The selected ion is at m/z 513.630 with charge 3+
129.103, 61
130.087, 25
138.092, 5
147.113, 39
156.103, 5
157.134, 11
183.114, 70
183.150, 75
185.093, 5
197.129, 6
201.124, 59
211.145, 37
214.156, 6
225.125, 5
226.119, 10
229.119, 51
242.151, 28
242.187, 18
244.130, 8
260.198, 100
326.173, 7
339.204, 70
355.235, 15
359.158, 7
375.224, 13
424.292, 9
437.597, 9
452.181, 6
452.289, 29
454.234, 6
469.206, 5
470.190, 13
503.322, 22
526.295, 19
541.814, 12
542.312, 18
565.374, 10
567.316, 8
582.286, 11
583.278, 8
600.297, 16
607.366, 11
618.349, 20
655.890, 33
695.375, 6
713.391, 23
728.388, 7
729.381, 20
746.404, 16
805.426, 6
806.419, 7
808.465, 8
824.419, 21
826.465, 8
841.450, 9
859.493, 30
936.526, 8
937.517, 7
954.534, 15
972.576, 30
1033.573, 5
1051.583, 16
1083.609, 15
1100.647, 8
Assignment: IDPLQLLQDKDLK (confidence 0.90)
Mods: none | Molecular formula: C69H119N17O22 | Residues the ladder does not order: I1-D2
What each peak is:
260.198,y2
183.150,PL-CO internal
339.204,PLQ internal
129.103,y1-H2O
201.124,a2
229.119,b2
147.113,y1
211.145,PL internal
655.890,y11(2+)
859.493,y7
972.576,y8
452.289,PLQL internal
242.151,LQ internal
130.087,y1-NH3
503.322,y4
618.349,y5
729.381,y6-NH3
542.312,y9-NH3(2+)
242.187,y2-H2O
746.404,y6
1083.609,y9-NH3
355.235,LQL internal
375.224,y3
541.814,y9-H2O(2+)
607.366,y10(2+)
565.374,PLQLL internal
437.597,y11(3+)
567.316,b5
244.130,DK internal
1100.647,y9
326.173,b3
359.158,DKD internal
728.388,y6-H2O
454.234,DPLQ internal
214.156,LQ-CO internal

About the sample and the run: Origin (species): Homo sapiens. How were the ions fragmented? By HCD.